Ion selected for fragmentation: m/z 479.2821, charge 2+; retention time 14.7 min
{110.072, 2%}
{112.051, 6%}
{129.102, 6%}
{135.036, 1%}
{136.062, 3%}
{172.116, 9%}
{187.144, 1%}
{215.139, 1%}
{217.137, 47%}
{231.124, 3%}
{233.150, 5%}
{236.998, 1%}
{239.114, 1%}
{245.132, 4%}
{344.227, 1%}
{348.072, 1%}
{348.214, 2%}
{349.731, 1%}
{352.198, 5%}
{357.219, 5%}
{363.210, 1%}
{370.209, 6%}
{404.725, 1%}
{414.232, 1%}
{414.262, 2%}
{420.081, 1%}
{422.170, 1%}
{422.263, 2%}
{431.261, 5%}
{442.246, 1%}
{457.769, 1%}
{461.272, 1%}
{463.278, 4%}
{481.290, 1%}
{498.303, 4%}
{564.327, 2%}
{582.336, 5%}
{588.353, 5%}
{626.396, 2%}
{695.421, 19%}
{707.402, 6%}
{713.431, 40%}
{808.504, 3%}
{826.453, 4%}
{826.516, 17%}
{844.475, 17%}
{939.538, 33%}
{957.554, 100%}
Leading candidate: MISKKHTL
Match confidence: 99%
Molecular formula: C42H76N12O11S; Precursor error: +2.0 ppm; Share of listed intensity explained: 72%; Cleavages seen: 7 of 7; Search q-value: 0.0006; Neutral mass: 956.550 Da; Order taken from the database: none
Assignments: 957.554 (p); 217.137 (a2); 713.431 (y6); 695.421 (y6-H2O); 826.516 (y7); 370.209 (y3); 707.402 (b6-H2O); 233.150 (y2); 588.353 (b5); 357.219 (y6++); 352.198 (y3-H2O); 826.453 (b7); 245.132 (b2); 498.303 (y4); 808.504 (y7-H2O); 110.072 (imm H); 626.396 (y5); 348.214 (y6-H2O++); 404.725 (b7-H2O++); 363.210 (b6++); 442.246 (b4-H2O); 215.139 (y2-H2O); 481.290 (int. SKKH); 344.227 (int. SKK); 239.114 (int. HT)

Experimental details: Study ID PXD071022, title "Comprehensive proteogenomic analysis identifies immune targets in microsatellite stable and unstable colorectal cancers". The sample was prepared from Homo sapiens. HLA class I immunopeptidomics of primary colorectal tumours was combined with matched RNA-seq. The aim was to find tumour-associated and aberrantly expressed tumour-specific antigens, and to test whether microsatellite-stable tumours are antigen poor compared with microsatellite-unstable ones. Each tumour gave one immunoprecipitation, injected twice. Experimental condition: material: primary tumor tissue (colon); clinical group: colorectal signet ring cell carcinoma; extract: HLA class I peptides (W6/32 immunoprecipitation). These are peptides measured without any protease digest. The instrument in this experiment was Orbitrap Ascend.